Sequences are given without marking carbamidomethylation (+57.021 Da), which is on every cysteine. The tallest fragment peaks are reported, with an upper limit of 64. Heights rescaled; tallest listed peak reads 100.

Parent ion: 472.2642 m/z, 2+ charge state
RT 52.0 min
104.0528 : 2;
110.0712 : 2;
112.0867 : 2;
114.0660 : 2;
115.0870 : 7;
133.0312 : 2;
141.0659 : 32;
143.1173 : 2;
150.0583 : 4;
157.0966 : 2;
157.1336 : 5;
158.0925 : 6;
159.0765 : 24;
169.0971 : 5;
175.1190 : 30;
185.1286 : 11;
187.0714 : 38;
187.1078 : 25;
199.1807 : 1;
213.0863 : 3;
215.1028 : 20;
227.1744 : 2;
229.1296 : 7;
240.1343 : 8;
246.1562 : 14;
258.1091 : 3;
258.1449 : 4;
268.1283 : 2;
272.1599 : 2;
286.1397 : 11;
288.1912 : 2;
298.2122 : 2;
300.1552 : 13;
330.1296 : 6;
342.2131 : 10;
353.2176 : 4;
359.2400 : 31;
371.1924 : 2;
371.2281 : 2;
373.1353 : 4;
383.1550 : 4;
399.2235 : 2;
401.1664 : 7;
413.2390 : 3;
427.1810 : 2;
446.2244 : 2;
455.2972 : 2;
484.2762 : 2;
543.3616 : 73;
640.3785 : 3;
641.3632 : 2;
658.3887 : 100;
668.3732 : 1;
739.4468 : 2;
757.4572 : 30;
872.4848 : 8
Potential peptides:
1. ADVDAILAR [99%]
Modifications: none; Molecular formula: C40H70N12O14; Monoisotopic mass: 942.5134 Da; Mass error: +0.4 ppm; Bond coverage: 7 of 8; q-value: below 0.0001; Protein: Laminin subunit beta-2 (LAMB2, P55268); Protein positions: 1567-1575; Protein's organism: Homo sapiens; Neutral mass: 942.514 Da; Peptide ends: one end was not made by the enzyme
Assigned peaks: [(112.0867, "R-NH3 immonium"), (157.1336, "int. AI-CO"), (158.0925, "y1-NH3"), (159.0765, "a2"), (175.1190, "y1"), (185.1286, "int. AI"), (187.0714, "b2"), (187.1078, "int. DV-CO"), (199.1807, "int. IL-CO"), (215.1028, "int. DV"), (227.1744, "int. IL"), (229.1296, "y2-NH3"), (246.1562, "y2"), (258.1449, "a3"), (268.1283, "b3-H2O"), (286.1397, "b3"), (298.2122, "int. AIL"), (300.1552, "int. DAI"), (330.1296, "int. DVD"), (342.2131, "y3-NH3"), (359.2400, "y3"), (383.1550, "b4-H2O"), (399.2235, "int. VDAI"), (401.1664, "b4"), (413.2390, "int. DAIL"), (455.2972, "y4-NH3"), (543.3616, "y5"), (640.3785, "y6-H2O"), (641.3632, "y6-NH3"), (658.3887, "y6"), (739.4468, "y7-H2O"), (757.4572, "y7"), (872.4848, "y8")]

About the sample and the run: This one is from Homo sapiens. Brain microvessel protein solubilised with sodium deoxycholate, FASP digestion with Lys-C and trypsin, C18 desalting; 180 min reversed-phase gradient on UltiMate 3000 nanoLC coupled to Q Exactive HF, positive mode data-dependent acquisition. Sample conditions: material: brain microvessels; extract: tryptic peptides (FASP). Protease for the digest: trypsin. Tandem mass spectra were obtained on Q Exactive HF by means of HCD fragmentation.